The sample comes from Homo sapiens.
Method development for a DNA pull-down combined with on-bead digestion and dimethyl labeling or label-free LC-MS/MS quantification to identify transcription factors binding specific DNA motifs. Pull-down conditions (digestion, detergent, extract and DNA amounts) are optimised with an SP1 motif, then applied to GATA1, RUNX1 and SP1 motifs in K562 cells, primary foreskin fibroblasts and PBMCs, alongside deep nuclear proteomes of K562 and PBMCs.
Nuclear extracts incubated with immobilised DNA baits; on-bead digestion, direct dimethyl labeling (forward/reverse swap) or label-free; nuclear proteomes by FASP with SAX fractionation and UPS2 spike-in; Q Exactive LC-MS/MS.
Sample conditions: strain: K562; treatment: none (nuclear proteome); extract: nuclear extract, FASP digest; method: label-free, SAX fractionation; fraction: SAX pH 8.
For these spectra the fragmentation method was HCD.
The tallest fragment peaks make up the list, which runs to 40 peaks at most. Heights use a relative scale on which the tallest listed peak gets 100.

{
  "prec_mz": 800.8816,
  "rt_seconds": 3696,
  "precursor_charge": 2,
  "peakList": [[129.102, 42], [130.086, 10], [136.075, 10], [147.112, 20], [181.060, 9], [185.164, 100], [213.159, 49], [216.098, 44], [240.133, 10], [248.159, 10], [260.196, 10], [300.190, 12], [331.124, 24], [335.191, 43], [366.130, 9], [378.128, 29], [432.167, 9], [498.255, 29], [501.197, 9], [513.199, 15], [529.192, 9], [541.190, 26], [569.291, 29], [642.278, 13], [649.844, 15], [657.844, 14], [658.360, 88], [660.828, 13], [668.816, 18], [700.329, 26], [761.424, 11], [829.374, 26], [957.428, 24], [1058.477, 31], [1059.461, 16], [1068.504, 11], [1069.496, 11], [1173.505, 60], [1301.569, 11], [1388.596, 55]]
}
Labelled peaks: 147.112 [y1 +K]; 248.159 [y2 +T]; 335.191 [y3 +S]; 498.255 [y4 +Y]; 569.291 [y5 +A]; 700.329 [y6 +M]; 829.374 [y7 +E]; 957.428 [y8 +Q]; 1058.477 [y9 +T]; 1173.505 [y10 +D]; 1301.569 [y11 +Q]; 1388.596 [y12 +S]; 213.159 [b2 +LV]; 300.190 [b3 +S]; 129.102 [y1-18]; 130.086 [y1-17]; 642.278 [y11-18^2]; 185.164 [a2]; 216.098 [int SQ]; 331.124 [int SQD]; 136.075 [imm. Y]
Peptide: LVSQDTQEMAYSTK (0.99)
Chemical formula: C67H109N17O26S
Calculated mass: 1599.7450 Da
Precursor mass error: +2.3 ppm
Explained intensity: 67%
Backbone bonds with an ion: 12 of 13
Protein match: General transcription and DNA repair factor IIH helicase/translocase subunit XPB (ERCC3, P19447)
Observed mass: 1599.749 Da
Residues whose order the peaks leave open: L1-V2